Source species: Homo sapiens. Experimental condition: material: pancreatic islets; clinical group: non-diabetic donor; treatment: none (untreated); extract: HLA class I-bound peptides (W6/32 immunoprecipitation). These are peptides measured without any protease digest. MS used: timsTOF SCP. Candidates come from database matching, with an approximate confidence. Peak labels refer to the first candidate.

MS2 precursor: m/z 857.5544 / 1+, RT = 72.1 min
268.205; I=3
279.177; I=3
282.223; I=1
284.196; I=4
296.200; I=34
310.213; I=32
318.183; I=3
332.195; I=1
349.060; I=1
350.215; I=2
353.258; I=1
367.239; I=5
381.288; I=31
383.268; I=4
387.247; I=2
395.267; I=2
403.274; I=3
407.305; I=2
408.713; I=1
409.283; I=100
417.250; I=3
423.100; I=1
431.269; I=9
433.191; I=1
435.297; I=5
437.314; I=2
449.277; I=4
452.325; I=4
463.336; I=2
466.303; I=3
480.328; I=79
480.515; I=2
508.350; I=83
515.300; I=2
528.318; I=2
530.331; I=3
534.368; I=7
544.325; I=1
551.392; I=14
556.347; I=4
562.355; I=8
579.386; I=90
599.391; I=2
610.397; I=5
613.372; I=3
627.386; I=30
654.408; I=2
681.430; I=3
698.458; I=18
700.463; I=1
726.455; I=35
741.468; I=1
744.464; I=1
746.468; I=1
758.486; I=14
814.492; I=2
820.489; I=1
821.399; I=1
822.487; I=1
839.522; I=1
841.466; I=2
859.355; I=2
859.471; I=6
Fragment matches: a3 268.205, y2 279.177, int IVA 284.196, b3 296.200, int PVI 310.213, int VAF 318.183, y3-H2O 332.195, y3 350.215, a4 381.288, int VIVA 383.268, b4 409.283, y4-H2O 431.269, y4 449.277, b5 508.350, a6 551.392, y5 562.355, b6 579.386, int PVIVAF 627.386, a7 698.458, b7 726.455, y7 758.486, parent-H2O 839.522
Ranked matches:
1. VPVIVAFI 0.99
Modifications: none
Formula: C44H72N8O9
Share of listed intensity explained: 75%
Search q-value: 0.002
Protein: Cystic fibrosis transmembrane conductance regulator (CFTR, P13569)
Neutral mass: 856.547 Da
Order not shown by the fragments: P2-V3